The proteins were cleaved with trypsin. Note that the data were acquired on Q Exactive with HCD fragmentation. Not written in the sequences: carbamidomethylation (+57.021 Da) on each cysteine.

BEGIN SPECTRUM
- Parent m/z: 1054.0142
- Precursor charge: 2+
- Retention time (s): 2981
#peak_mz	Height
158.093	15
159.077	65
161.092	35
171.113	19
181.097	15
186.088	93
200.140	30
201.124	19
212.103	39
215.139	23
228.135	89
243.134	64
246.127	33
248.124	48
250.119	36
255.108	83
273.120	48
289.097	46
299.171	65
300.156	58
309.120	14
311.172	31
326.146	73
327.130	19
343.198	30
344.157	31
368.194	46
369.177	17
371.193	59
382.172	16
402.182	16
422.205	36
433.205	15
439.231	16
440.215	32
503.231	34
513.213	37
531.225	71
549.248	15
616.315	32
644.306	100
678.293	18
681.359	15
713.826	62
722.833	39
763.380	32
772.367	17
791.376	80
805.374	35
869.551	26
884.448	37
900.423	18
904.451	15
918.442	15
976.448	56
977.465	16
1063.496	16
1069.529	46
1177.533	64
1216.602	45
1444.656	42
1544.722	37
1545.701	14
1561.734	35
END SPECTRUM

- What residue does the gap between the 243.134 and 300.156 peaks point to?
  Measured gap 57.022 versus residue mass 57.021: a match to glycine (G).

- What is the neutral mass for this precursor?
  Mass (neutral) 2106.014 Da, computed as (m/z − 1.00728) × 2.

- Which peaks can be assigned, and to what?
  y(2) at 161.09, int. GGP at 212.10, a(2) at 215.14, b(2) at 243.13, y(3) at 248.12, int. GQS-H2O at 255.11, int. GQS at 273.12, int. GAC at 289.10, int. INA at 299.17, b(3) at 300.16, a(4) at 343.20, int. NASA at 344.16, b(4) at 371.19, int. GACI at 402.18, y(5) at 433.21, a(5) at 503.23, b(5)-H2O at 513.21, b(5) at 531.23, a(6) at 616.32, b(6) at 644.31, a(7) at 763.38, b(7) at 791.38, b(9) at 976.45, b(10) at 1063.50, b(12) at 1177.53, b(15)-H2O at 1444.66, b(16) at 1561.73

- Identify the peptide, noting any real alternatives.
  LEGACIFGQSGGPTSVINASAA (confidence 0.99)

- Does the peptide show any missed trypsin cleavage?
  No.

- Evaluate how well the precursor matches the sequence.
  The computed m/z is 1054.0099; the error is therefore +4.1 ppm.